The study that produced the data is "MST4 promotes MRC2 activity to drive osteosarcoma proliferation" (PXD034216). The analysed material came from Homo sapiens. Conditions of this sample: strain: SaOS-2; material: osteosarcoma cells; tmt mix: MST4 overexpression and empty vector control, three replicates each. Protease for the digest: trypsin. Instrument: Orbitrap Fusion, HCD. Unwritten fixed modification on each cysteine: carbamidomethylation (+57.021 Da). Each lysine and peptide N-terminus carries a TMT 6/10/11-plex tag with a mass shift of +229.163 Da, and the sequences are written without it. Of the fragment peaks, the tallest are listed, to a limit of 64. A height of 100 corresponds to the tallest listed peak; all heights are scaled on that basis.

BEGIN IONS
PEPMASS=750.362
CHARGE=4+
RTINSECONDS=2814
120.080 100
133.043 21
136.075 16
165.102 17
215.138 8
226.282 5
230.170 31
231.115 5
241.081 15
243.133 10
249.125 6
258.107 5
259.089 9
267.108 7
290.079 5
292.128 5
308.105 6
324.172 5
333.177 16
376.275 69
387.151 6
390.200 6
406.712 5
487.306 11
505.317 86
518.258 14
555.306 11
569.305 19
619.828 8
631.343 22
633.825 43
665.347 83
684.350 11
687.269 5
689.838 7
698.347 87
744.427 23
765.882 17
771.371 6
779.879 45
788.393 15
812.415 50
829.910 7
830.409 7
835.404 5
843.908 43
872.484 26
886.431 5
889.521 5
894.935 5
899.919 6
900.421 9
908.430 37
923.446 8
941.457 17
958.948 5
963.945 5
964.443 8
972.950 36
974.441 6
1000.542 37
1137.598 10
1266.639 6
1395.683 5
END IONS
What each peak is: immonium F = 120.08 | immonium C(cam) = 133.04 | immonium Y = 136.08 | internal EL-CO = 215.14 | tag ion = 230.17 | internal EL = 243.13 | internal QE = 258.11 | internal HE = 267.11 | internal CE = 290.08 | internal YQ = 292.13 | internal FC = 308.11 | y3-H2O++ = 324.17 | y3++ = 333.18 | y1 = 376.28 | internal QEE = 387.15 | b1 = 390.20 | y4++ = 406.71 | y2-H2O = 487.31 | y2 = 505.32 | b2 = 518.26 | b7++ = 569.31 | b3 = 631.34 | b8++ = 633.83 | y3 = 665.35 | b9-NH3++ = 689.84 | b9++ = 698.35 | b4 = 744.43 | b10-NH3++ = 771.37 | b10++ = 779.88 | y4 = 812.42 | b11++ = 843.91 | b5 = 872.48 | b12-NH3++ = 899.92 | b12-NH3++ 13C = 900.42 | b12++ = 908.43 | y5-H2O = 923.45 | y5 = 941.46 | b13-H2O++ = 963.95 | b13-NH3++ = 964.44 | b13++ = 972.95 | b6 = 1000.54 | b7 = 1137.60 | b8 = 1266.64 | b9 = 1395.68
Top hit: CQLLQQHEEYQEELEFCEK (very high, 99%)
Mods: only the fixed ones; Theoretical neutral mass: 2997.4254 Da; Explained intensity: 86%; Backbone bonds with an ion: 18 of 18; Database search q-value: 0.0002; Taxon: Homo sapiens; Observed mass: 2997.419 Da